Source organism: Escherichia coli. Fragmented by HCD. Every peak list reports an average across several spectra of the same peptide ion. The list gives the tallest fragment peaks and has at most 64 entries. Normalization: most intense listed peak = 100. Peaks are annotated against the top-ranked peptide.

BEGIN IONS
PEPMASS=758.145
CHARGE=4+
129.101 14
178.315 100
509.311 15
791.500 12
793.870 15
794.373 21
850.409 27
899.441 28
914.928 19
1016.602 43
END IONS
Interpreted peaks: y7 at 791.50; y9 at 1016.60; b13^2+ at 793.87; b14^2+ at 850.41; b15^2+ at 914.93; y1-18 at 129.10; b13^2+ isotope at 794.37
Top hit: EDKIHYREEITDGLENAPQTFIGLLK (confidence 60%); else anything else (confidence 40%)